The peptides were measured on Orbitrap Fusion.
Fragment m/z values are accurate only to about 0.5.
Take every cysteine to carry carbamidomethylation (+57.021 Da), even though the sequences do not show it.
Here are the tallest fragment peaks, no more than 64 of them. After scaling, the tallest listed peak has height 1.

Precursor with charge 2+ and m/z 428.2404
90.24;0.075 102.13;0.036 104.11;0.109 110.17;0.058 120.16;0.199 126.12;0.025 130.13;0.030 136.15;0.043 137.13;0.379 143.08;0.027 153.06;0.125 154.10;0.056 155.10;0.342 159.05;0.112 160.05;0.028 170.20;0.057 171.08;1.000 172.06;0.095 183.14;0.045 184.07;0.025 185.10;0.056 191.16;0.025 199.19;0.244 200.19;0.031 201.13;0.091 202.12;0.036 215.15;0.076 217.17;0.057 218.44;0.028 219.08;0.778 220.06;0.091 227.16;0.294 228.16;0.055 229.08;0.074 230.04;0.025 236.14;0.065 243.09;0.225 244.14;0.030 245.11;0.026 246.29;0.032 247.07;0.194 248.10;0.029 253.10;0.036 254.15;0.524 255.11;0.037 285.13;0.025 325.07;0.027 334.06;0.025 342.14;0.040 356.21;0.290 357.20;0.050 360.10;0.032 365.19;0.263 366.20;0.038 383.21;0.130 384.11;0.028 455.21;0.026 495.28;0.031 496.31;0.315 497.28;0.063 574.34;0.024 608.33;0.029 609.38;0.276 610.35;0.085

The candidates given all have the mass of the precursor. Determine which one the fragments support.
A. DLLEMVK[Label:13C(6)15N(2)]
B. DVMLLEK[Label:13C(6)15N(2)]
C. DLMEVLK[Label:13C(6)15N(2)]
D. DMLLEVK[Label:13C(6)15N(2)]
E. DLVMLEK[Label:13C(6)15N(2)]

Selected: D, DMLLEVK[Label:13C(6)15N(2)]. Per candidate, the matched b and y ions number 4 for A, 2 for B, 4 for C, 7 for D and 2 for E.

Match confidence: 99%
Interpreted peaks:
219.08	a2
254.15	y2
137.13	y1-H2O
155.10	y1
496.31	y4
609.38	y5
365.19	y3-H2O
247.07	b2
383.21	y3
104.11	imm(M)
610.35	y5 iso1
229.08	b2-H2O
236.14	y2-H2O
497.28	y4 iso1
342.14	b3-H2O
360.10	b3
384.11	y3 iso1
455.21	b4-H2O